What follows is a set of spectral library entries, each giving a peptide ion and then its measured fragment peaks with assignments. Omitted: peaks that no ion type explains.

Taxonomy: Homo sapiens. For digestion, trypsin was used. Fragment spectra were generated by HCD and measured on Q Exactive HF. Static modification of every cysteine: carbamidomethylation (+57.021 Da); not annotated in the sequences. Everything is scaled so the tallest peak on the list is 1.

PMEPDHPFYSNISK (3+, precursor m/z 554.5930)
- 955.494   0.356 = y8
- 858.434   0.262 = y7
- 711.366   0.258 = y6
- 707.277   0.216 = b6
- 358.142   0.323 = b3
- 350.144   0.313 = int(PDH)
- 234.144   0.483 = y2
- 229.100   0.351 = b2
- 201.105   0.478 = a2
- 147.113   0.185 = y1
- 136.076   0.460 = imm(Y)
- 130.086   0.197 = y1-17
- 129.102   1.000 = y1-18
- 120.081   0.353 = imm(F)
Confidence: 0.99

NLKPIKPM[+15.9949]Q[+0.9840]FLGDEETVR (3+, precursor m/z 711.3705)
- 1438.649   0.447 = y12
- 1374.652   0.825 = y12-64
- 1065.516   0.177 = y9
- 918.449   0.435 = y8
- 888.944   0.360 = y15^2
- 857.444   0.183 = y15-64^2+i
- 856.944   0.155 = y15-64^2
- 805.365   1.000 = y7
- 783.873   0.243 = y13^2
- 751.873   0.199 = y13-64^2
- 748.351   0.257 = y6
- 719.831   0.241 = y12^2
- 633.319   0.422 = y5
- 339.239   0.264 = int(LKP)
- 302.096   0.194 = int(GDE)
- 228.134   0.161 = b2
- 200.139   0.753 = a2
Confidence: 0.90
Other contenders: NLKPIKP[+15.9949]MQ[+0.9840]FLGDEETVR [0.10]

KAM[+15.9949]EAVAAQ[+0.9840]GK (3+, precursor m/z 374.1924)
- 646.319   0.130 = b6
- 618.330   0.054 = a6
- 574.317   0.099 = y6
- 547.255   0.223 = b5
- 483.253   0.063 = b5-64
- 475.250   0.365 = y5
- 404.212   0.391 = y4
- 348.121   0.251 = int(AM[+15.9949]E)
- 347.173   0.216 = b3
- 333.176   0.338 = y3
- 315.165   0.528 = y3-18
- 283.176   0.112 = b3-64
- 277.085   0.100 = int(M[+15.9949]E)
- 238.611   0.148 = b4^2
- 219.079   0.079 = int(AM[+15.9949])
- 204.134   1.000 = y2
- 201.087   0.073 = int(EA)
- 200.139   0.037 = b2
- 186.123   0.149 = y2-18
- 171.112   0.064 = int(AV)
- 147.112   0.089 = y1
- 143.081   0.104 = int(AA)
- 130.086   0.088 = y1-17
- 129.102   0.286 = y1-18
- 115.087   0.130 = int(AA-28)
- 102.055   0.259 = imm(E)
- 101.107   0.071 = a1
- 84.081   0.690 = imm(K-17)
- 84.045   0.161 = imm(E-18)
Confidence: 0.99

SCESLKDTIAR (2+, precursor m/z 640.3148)
- 1032.578   0.394 = y9
- 903.526   0.974 = y8
- 820.339   0.105 = b7
- 816.489   0.455 = y7
- 703.407   1.000 = y6
- 631.313   0.278 = parent-18^2
- 596.799   0.189 = y10^2
- 575.311   0.462 = y5
- 460.287   0.276 = y4
- 377.111   0.310 = b3
- 248.069   0.882 = b2
- 220.074   0.303 = a2
- 175.119   0.467 = y1
- 102.055   0.223 = imm(E)
Confidence: 0.99